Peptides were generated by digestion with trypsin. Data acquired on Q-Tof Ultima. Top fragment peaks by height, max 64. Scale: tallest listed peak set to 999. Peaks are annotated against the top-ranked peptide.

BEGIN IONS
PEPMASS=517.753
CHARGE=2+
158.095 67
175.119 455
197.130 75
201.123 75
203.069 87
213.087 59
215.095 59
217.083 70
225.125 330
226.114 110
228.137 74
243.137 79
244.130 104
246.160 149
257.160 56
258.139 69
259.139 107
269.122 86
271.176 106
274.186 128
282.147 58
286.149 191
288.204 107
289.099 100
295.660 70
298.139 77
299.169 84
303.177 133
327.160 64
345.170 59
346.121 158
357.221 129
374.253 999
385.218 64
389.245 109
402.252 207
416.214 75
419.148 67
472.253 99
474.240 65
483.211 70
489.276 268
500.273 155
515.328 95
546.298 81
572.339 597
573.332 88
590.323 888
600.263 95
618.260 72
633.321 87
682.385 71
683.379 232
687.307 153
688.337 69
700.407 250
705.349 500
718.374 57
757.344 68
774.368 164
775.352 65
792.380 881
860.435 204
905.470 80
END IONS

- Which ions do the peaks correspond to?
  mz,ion
175.119,y1
246.160,y2
374.253,y3
489.276,y4
590.323,y5
705.349,y6
792.380,y7
905.470,y8
243.137,b2
158.095,y1-NH3
357.221,y3-NH3
472.253,y4-NH3
688.337,y6-NH3
774.368,y7-H2O
775.352,y7-NH3
225.125,b2-H2O
201.123,int. LS
217.083,int. DT
244.130,int. DK
416.214,int. TDKA

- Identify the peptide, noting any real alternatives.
  #1 [+42.0106]-SLSDTDKAR: 0.99

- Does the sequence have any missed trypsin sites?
  The count is 1, after K7.

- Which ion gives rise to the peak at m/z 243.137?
  The ion b2 gives the peak at m/z 243.137; it corresponds to the first 2 residues (SL), charge 1+.

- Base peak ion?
  The ion observed at m/z 374.253 is y3. It represents the last 3 residues (KAR), charge 1+.